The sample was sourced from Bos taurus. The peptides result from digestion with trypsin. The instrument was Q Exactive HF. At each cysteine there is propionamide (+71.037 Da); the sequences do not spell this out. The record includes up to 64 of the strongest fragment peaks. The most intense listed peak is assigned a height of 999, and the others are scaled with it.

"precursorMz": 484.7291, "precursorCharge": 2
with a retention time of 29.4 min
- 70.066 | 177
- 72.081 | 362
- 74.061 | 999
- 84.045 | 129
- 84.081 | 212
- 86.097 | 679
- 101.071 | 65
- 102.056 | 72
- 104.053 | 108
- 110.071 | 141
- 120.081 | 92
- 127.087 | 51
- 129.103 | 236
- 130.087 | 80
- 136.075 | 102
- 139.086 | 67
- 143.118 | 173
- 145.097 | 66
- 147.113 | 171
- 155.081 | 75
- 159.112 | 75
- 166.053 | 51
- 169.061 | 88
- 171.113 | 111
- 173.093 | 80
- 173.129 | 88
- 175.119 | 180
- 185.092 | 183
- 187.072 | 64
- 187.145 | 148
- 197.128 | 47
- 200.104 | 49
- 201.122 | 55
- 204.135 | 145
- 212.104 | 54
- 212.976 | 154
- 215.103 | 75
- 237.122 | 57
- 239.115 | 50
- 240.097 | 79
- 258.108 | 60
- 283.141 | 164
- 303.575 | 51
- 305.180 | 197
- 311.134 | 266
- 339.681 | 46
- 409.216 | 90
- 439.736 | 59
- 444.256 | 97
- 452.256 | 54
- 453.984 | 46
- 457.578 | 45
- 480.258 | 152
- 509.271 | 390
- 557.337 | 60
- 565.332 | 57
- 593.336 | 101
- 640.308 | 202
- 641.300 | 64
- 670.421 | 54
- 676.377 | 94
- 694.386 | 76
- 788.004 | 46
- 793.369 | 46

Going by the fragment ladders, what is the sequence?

Precursor m/z 484.7291 at 2+ works out to 967.444 Da neutral mass.

y ladder from the C-terminus, baseline water + proton = 19.018:
y1 147.113: +128.095 = K
y2 204.135: +57.022 = G
y3 305.180: +101.045 = T
y4 452.256: +147.076 = F
y5 509.271: +57.015 = G
y6 640.308: +131.037 = M
Beyond the last y ion, up to the whole peptide (MH+): 328.14 = an open gap

With a proton (1.007) as the starting point, the b ladder from the N-terminus reads:
b? 187.072: +186.065 = a gap consistent with W, or A + D, or E + G
b? 258.108: +71.036 = A

The complement of y 640.308 lies 71.04 from b 258.108: A

That gives (186.065 Da)AAMGFTGK; these steps do not settle the rest.

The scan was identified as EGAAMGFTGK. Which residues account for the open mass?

- EG: calculated 186.064, observed 186.065
The whole peptide comes to 967.443 Da, against 967.444 measured.

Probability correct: 0.99
Identified fragments:
imm(T)	74.061
imm(E-H2O)	84.045
imm(K-NH3)	84.081
a1	102.056
imm(M)	104.053
imm(F)	120.081
y1-H2O	129.103
y1-NH3	130.087
y1	147.113
b2-H2O	169.061
b2	187.072
internal-GAA	200.104
y2	204.135
b3-H2O	240.097
b3	258.108
y3	305.180
b4-H2O	311.134
y4	452.256
y5	509.271
y6	640.308